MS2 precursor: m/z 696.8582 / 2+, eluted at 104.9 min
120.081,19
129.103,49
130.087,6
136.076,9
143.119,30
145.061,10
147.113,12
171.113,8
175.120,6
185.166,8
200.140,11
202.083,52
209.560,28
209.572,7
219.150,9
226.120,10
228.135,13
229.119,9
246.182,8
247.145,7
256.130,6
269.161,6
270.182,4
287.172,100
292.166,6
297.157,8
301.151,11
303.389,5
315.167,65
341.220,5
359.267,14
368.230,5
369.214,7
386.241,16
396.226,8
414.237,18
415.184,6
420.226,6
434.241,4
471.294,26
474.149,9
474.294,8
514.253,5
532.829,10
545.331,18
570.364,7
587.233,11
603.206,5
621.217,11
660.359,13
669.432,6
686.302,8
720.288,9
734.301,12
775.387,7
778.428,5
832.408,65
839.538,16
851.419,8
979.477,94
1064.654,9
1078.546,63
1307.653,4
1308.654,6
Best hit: SGGIVFGDDADLVK
Chance of being right: 99%
Monoisotopic mass: 1391.6933 Da; Error: +6.2 ppm; Matched intensity: 71%; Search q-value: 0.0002; Protein match: Heat shock protein 60A (Hsp60A, O02649); Protein's organism: Drosophila melanogaster; Neutral mass: 1391.702 Da; Specificity: one end was not made by the enzyme; Order taken from the database: S1-G2
Peak annotations:
120.081: imm F
129.103: y1-18
130.087: y1-17
143.119: internal GI-28
145.061: b2
147.113: y1
171.113: internal GI
202.083: b3
219.150: internal VF-28
228.135: internal GGI
229.119: internal DL
246.182: y2
247.145: internal VF
270.182: internal GIV
287.172: a4
297.157: b4-18
315.167: b4
359.267: y3
386.241: a5
396.226: b5-18
414.237: b5
415.184: internal DADL
474.294: y4
545.331: y5
660.359: y6
775.387: y7
832.408: y8
979.477: y9
1078.546: y10

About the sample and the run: Biological source: Drosophila melanogaster. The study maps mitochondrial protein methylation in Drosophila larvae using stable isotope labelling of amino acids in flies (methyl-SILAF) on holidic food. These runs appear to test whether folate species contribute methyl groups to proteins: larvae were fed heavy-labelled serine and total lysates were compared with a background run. Proteins were digested with trypsin. The experiment used HCD for fragmentation.